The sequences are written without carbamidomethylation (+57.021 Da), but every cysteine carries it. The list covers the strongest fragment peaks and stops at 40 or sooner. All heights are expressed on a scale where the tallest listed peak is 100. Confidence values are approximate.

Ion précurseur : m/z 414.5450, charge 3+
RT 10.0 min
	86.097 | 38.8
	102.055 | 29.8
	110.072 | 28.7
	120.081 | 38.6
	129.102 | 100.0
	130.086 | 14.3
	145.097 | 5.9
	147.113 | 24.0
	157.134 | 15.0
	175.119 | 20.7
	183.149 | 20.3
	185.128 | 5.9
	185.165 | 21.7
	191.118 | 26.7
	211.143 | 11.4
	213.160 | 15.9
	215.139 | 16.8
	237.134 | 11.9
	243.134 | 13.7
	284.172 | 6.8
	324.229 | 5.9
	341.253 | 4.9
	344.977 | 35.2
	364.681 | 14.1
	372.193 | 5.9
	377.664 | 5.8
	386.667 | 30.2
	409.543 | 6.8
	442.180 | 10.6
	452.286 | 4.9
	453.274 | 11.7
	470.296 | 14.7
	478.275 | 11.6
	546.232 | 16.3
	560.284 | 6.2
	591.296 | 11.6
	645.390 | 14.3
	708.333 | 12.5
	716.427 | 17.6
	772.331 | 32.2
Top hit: KVLEPEDM[Oxidation]HK
Probability correct: 0.99
PTMs: oxidation on M8
Monoisotopic mass: 1240.6122 Da
Intensity explained: 55%
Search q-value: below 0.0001
Measured neutral mass: 1240.613 Da
Order not fixed by the main ion series: K1-L3, P5-E6, D7-M8
What each peak is: [(86.097, "imm(L/I)"), (102.055, "imm(E)"), (110.072, "imm(H)"), (129.102, "y1-H2O"), (130.086, "y1-NH3"), (147.113, "y1"), (211.143, "b2-NH3"), (284.172, "y2"), (324.229, "b3-NH3"), (341.253, "b3"), (377.664, "y6-H2O^2"), (386.667, "y6^2"), (442.180, "y7-H2O^2"), (452.286, "b4-H2O"), (453.274, "b4-NH3"), (470.296, "b4"), (546.232, "y4"), (708.333, "y6-CH4SO"), (772.331, "y6")]

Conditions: The sample was prepared from Nasonia vitripennis. The protease here was trypsin. The peptides were measured on Q Exactive HF.